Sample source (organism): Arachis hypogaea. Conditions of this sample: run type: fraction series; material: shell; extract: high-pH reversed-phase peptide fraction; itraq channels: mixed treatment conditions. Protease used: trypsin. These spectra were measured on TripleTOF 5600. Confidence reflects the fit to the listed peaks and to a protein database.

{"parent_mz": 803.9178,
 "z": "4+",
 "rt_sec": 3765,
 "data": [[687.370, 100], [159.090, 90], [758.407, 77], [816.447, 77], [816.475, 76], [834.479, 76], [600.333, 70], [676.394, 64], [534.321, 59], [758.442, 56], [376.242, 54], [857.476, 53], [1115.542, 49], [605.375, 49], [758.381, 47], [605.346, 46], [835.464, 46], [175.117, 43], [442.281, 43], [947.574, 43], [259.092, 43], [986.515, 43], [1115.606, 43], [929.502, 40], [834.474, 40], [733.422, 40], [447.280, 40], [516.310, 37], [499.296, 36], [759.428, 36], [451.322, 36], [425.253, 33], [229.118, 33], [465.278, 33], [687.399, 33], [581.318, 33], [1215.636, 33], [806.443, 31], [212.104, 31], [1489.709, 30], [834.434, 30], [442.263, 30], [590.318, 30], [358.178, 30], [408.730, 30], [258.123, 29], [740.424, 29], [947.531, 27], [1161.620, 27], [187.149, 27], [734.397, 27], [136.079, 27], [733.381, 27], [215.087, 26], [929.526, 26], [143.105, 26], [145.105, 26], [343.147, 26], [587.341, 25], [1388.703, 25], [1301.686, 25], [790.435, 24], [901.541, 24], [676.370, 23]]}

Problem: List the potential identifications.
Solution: [iTRAQ8plex]-AASAAGTIMTLSSWATSSVEEVASTGPGIR
P(correct): 0.95
Other contenders: none in contention

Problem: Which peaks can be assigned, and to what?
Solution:
175.117: y1
442.281: y4
499.296: y5
600.333: y6
687.370: y7
758.407: y8
857.476: y9
986.515: y10
1115.542: y11
1301.686: y13
1388.703: y14
376.242: b1
447.280: b2
534.321: b3
605.346: b4
676.394: b5
733.422: b6
834.474: b7
947.531: b8
425.253: y4-NH3
516.310: b3-H2O
587.341: b4-H2O
816.447: b7-H2O
929.526: b8-H2O
1161.620: b10-H2O
212.104: GPG internal
229.118: VE internal
258.123: WA internal
259.092: EE internal
159.090: W immonium

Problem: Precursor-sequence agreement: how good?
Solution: Theoretical m/z = 803.9157, thus error = +2.6 ppm.

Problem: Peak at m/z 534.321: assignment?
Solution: The ion b3 accounts for m/z 534.321: the first 3 residues (AAS), charge 1+.